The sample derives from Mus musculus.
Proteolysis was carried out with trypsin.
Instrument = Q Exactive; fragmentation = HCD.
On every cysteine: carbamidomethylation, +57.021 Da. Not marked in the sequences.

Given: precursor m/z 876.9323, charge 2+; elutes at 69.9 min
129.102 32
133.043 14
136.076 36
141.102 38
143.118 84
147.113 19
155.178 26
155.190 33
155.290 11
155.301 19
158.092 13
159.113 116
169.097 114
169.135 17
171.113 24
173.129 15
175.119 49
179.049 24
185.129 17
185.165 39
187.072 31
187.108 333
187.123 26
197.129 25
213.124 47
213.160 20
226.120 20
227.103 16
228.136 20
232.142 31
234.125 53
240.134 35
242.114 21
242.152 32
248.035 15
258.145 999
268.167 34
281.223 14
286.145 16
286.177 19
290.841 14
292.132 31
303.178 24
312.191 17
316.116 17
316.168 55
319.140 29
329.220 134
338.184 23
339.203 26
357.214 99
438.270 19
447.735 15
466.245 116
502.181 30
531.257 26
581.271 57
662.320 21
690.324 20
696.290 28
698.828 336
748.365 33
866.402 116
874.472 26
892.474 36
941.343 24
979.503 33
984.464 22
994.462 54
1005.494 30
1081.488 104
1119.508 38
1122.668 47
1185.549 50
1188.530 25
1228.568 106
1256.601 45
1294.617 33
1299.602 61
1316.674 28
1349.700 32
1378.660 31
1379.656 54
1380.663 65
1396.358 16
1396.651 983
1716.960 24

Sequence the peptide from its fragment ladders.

Since the precursor at m/z 876.9323 has charge 2+, its neutral mass is 1751.850 Da.

y-ion ladder, read starting at the C-terminus, from H2O plus a proton (19.018):
y1 175.119: +156.101 = R
y(n) 303.178: +128.059 = tentatively Q, or A + G, order unknown
y(n) 466.245: +163.067 = Y
y(n) 581.271: +115.026 = D
y(n) 696.290: +115.019 = D
y(n) 866.402: +170.112 = tentatively A + V, or G + L/I, order unknown
y(n) 994.462: +128.060 = Q
y(n) 1081.488: +87.026 = S
y(n) 1228.568: +147.080 = F
y(n) 1299.602: +71.034 = A
y(n) 1396.651: +97.049 = P
From the final y ion to the full peptide (MH+): 356.21 = a gap of unknown composition

b series, N-terminal residue first, counted from a proton (1.007):
b2 187.108: +186.101 = tentatively S + V, order unknown
b3 258.145: +71.037 = A
b4 357.214: +99.069 = V

These singly charged ions give only part of the sequence: [gap 186.101]AVPAFSQ[gap 170.112]DDY[gap 128.059]R.

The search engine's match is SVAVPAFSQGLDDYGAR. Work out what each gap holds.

Gap 186.101 -> SV (186.100)
Gap 170.112 -> GL (170.106)
Gap 128.059 -> GA (128.059)
Total: 1751.848 Da calculated, 1751.850 Da from the precursor.

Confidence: 0.99
Annotated peaks:
Imm-Y: 136.076
internal VA-CO: 143.118
y1-NH3+: 158.092
a2+: 159.113
b2-H2O+: 169.097
internal VP-CO: 169.135
internal VA: 171.113
y1+: 175.119
b2+: 187.108
internal VP: 197.129
b3-H2O+: 240.134
b3+: 258.145
internal AVP: 268.167
internal YGA: 292.132
y3+: 303.178
internal PAF: 316.168
a4+: 329.220
b4-H2O+: 339.203
b4+: 357.214
y4+: 466.245
internal PAFSQ: 531.257
y5+: 581.271
y13-NH3++: 690.324
y6+: 696.290
y13++: 698.828
y14++: 748.365
y8+: 866.402
y9+: 994.462
y10+: 1081.488
y11+: 1228.568
y12+: 1299.602
y13+: 1396.651